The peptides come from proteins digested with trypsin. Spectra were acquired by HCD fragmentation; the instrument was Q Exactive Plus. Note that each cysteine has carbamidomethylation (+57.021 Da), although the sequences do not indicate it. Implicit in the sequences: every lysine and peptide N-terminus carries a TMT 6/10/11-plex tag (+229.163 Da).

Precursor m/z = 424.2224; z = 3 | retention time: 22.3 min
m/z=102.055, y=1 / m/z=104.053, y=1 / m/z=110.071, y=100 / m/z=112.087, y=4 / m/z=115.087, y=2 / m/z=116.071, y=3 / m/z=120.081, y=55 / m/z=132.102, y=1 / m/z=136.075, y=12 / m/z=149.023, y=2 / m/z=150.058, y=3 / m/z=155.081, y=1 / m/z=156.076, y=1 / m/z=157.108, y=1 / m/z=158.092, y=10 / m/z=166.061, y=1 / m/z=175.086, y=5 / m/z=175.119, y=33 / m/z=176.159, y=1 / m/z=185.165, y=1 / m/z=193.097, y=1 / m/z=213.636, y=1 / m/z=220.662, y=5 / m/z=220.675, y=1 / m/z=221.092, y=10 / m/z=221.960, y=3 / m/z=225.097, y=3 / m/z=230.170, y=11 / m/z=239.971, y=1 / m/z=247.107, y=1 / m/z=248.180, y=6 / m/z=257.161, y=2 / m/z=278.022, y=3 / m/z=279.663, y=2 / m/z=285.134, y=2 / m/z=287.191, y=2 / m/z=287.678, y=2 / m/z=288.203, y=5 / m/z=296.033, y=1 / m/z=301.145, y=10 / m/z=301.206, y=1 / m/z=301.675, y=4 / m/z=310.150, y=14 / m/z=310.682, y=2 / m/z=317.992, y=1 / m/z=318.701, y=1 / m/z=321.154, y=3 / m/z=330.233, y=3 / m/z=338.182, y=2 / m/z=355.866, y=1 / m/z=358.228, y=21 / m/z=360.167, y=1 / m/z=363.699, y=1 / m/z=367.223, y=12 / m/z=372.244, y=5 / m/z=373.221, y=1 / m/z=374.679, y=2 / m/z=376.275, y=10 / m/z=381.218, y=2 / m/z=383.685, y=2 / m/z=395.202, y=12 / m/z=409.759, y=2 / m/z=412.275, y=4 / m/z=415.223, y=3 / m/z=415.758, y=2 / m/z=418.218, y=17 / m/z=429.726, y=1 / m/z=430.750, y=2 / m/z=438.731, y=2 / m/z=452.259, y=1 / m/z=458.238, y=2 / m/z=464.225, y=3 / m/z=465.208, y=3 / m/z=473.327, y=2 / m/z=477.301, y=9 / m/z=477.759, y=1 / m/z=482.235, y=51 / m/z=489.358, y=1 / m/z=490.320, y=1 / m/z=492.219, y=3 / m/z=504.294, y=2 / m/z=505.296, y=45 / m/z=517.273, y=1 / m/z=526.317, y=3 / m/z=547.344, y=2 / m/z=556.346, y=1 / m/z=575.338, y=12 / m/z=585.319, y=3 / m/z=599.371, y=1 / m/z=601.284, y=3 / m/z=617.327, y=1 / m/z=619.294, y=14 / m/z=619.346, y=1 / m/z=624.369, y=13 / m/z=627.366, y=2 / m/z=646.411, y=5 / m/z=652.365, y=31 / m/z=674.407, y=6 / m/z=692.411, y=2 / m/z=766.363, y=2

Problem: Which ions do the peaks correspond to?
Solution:
y1+	175.119
y2+	338.182
y3+	395.202
y4+	482.235
y5+	619.294
y5++	310.150
y6+	766.363
y6++	383.685
b1+	287.191
b2+	358.228
b3+	505.296
b4+	652.365
b6++	438.731
y1-H2O+	157.108
y1-NH3+	158.092
y2-NH3+	321.154
y4-H2O+	464.225
y4-NH3+	465.208
y5-H2O+	601.284
y5-H2O++	301.145
y6-H2O++	374.679
b6-H2O++	429.726
b7-H2O++	458.238
a2+	330.233
a3+	477.301
a4+	624.369
precursor-H2O+++	418.218
int(GY-CO)	193.097
int(GY)	221.092
int(HS)	225.097
int(FH)	285.134
immonium H	110.071
immonium R-NH3	112.087
immonium F	120.081
immonium Y	136.075
tag ion	230.170

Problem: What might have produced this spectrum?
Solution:
1. GAFFHSGYR - 99%